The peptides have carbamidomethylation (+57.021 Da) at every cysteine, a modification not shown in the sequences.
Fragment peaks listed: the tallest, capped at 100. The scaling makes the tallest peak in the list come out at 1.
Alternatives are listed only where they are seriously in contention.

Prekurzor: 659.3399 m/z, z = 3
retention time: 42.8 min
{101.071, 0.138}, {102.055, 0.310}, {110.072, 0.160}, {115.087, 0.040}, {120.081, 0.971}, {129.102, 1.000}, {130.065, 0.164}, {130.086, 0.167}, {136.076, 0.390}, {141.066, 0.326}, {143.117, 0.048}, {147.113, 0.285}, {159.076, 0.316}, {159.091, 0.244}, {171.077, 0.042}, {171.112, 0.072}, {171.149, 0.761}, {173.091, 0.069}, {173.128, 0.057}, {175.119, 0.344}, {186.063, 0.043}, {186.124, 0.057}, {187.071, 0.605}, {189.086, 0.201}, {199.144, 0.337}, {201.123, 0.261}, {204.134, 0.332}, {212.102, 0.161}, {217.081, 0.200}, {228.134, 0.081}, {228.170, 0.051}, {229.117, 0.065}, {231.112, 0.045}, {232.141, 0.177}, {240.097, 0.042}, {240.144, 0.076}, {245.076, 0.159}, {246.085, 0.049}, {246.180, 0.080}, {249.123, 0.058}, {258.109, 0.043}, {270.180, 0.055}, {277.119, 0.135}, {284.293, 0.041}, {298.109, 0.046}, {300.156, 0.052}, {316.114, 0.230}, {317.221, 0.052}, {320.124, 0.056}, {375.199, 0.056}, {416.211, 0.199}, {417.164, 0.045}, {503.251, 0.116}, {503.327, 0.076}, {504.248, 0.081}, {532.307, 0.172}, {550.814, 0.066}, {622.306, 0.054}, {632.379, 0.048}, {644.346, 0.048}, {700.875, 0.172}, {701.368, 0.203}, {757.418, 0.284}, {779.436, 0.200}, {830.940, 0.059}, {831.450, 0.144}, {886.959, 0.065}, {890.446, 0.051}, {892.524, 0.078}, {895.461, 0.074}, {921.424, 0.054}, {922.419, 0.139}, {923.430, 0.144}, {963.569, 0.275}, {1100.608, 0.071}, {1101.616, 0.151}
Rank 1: ADEFLNWHALFESIKR
Reliability: 99%
Modifications: none | Molecular formula: C92H134N24O25 | Monoisotopic mass: 1974.9952 Da | Explained intensity: 38% | Cleavages seen: 11 of 15 | Protein: Keratinocyte differentiation-associated protein (KRTDAP, P60985) | Organism: Homo sapiens | Precursor neutral mass: 1974.998 Da | Order taken from the database: A1-D2, N6-W7, S13-K15
Assigned peaks: 102.055 E immonium, 110.072 H immonium, 120.081 F immonium, 159.076 a2, 159.091 W immonium, 175.119 y1, 187.071 b2, 298.109 b3-H2O, 316.114 b3, 375.199 int FLN, 503.327 y4, 504.248 int EFLN, 550.814 y9^2, 632.379 y5, 700.875 y11^2, 757.418 y12^2, 779.436 y6, 830.940 y13^2, 886.959 y14-NH3^2, 892.524 y7, 895.461 y14^2, 963.569 y8, 1100.608 y9

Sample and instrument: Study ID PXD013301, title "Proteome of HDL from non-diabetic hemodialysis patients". Organism: Homo sapiens. Experimental condition: material: HDL from plasma; clinical group: hemodialysis, non-diabetic. Protease for the digest: trypsin. Acquisition was done on Q Exactive.